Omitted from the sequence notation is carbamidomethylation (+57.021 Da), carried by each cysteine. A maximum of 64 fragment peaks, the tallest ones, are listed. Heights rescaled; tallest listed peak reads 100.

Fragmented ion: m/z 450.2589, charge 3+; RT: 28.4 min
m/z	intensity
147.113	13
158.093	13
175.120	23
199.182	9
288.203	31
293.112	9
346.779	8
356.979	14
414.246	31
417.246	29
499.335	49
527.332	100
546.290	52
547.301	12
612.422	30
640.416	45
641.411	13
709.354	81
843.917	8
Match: RISGLIYEEIR
Confidence in the match: firm, 99%
Calculated monoisotopic mass: 1347.7510 Da
Measured neutral mass: 1347.755 Da
Order not fixed by the main ion series: R1-G4
Peak identities: 158.093 [y1-17]; 175.120 [y1]; 288.203 [y2]; 293.112 [internal YE]; 414.246 [b4]; 417.246 [y3]; 499.335 [a5]; 527.332 [b5]; 546.290 [y4]; 612.422 [a6]; 640.416 [b6]; 709.354 [y5]

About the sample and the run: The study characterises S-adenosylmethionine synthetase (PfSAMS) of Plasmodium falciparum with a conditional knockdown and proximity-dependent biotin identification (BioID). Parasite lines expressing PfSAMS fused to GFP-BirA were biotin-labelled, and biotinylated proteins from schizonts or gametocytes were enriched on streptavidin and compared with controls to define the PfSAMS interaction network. Sample conditions: organism: Plasmodium falciparum; strain: NF54; extract: streptavidin pull-down of biotinylated proteins; method: nanoLC-MS/MS Orbitrap Exploris 480 DDA positive mode. The enzyme used for digestion was trypsin. Precursors were fragmented using HCD.